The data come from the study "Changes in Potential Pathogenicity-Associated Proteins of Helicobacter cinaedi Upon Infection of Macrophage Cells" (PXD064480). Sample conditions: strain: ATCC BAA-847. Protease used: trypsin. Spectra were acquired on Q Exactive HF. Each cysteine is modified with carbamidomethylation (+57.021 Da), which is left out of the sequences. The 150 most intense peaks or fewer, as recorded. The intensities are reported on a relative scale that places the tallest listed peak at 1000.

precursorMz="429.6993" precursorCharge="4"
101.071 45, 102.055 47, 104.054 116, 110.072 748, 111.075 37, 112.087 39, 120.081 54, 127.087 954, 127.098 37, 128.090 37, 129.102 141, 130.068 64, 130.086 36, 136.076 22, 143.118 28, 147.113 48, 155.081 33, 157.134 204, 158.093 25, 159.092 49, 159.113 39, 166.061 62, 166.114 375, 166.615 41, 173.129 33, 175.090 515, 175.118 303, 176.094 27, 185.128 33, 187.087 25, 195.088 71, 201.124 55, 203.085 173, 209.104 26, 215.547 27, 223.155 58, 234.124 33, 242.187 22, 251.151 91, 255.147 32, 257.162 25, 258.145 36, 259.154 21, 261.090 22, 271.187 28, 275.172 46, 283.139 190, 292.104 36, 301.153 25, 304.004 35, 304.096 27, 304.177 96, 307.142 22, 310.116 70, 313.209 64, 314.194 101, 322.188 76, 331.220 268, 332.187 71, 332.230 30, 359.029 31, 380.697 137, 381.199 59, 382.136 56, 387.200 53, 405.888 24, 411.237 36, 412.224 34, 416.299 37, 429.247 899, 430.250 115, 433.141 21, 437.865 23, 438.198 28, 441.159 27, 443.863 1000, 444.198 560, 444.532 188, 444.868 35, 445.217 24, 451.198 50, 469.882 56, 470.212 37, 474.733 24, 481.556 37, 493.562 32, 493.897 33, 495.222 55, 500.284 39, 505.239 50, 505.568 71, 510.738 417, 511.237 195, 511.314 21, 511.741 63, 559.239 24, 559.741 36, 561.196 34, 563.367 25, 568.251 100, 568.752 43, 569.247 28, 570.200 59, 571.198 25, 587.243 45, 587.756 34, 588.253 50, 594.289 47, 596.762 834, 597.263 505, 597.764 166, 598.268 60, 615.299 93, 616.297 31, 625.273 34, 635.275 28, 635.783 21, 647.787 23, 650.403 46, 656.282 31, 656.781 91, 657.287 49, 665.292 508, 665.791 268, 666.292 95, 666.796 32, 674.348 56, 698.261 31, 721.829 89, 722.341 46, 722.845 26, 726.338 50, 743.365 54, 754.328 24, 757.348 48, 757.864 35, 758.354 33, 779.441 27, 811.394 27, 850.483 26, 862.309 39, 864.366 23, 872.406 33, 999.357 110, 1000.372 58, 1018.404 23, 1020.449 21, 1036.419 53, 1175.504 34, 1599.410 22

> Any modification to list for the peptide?
None.

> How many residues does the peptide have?
14 residues long.

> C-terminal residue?
R (arginine).

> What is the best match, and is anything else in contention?
AMALHGDMEQWDRR
Certainty: almost certain

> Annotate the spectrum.
| m/z | ion |
|---|---|
| 175.12 | y1 |
| 331.22 | y2 |
| 166.11 | y2(2+) |
| 380.70 | y5(2+) |
| 445.22 | y6(2+) |
| 510.74 | y7(2+) |
| 568.25 | y8(2+) |
| 596.76 | y9(2+) |
| 665.29 | y10(2+) |
| 443.86 | y10(3+) |
| 721.83 | y11(2+) |
| 481.56 | y11(3+) |
| 757.35 | y12(2+) |
| 505.24 | y12(3+) |
| 203.09 | b2 |
| 158.09 | y1-NH3 |
| 313.21 | y2-H2O |
| 314.19 | y2-NH3 |
| 615.30 | y4-NH3 |
| 743.37 | y5-NH3 |
| 872.41 | y6-NH3 |
| 559.74 | y8-NH3(2+) |
| 587.76 | y9-H2O(2+) |
| 588.25 | y9-NH3(2+) |
| 656.28 | y10-H2O(2+) |
| 656.78 | y10-NH3(2+) |
| 175.09 | a2 |
| 157.13 | int(AL-CO) |
| 185.13 | int(AL) |
| 195.09 | int(HG) |
| 223.16 | int(LH-CO) |
| 251.15 | int(LH) |
| 261.09 | int(ME) |
| 304.10 | int(GDM) |
| 310.12 | int(HGD) |
| 322.19 | int(ALH) |
| 433.14 | int(GDME) |
| 101.07 | Imm-Q |
| 102.06 | Imm-E |
| 104.05 | Imm-M |
| 110.07 | Imm-H |
| 112.09 | Imm-R-NH3 |
| 159.09 | Imm-W |
| 111.08 | Imm-H+i |
| 166.62 | y2(2+)+i |
| 176.09 | a2+i |
| 381.20 | y5(2+)+i |
| 444.20 | y10(3+)+i |
| 444.53 | y10(3+)+2i |
| 444.87 | y10(3+)+3i |
| 511.24 | y7(2+)+i |
| 511.74 | y7(2+)+2i |
| 568.75 | y8(2+)+i |
| 597.26 | y9(2+)+i |
| 597.76 | y9(2+)+2i |
| 598.27 | y9(2+)+3i |
| 616.30 | y4-NH3+i |
| 657.29 | y10-NH3(2+)+i |
| 665.79 | y10(2+)+i |
| 666.29 | y10(2+)+2i |
| 666.80 | y10(2+)+3i |

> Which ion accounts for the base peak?
m/z: 443.863 | Ion: y10(3+) | Description: the last 10 residues (HGDMEQWDRR), charge 3+

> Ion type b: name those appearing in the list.
b2.

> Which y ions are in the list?
y1, y2, y5, y6, y7, y8, y9, y10, y11 and y12.

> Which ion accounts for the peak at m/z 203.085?
mz=203.085; ion=b2; description=the first 2 residues (AM), charge 1+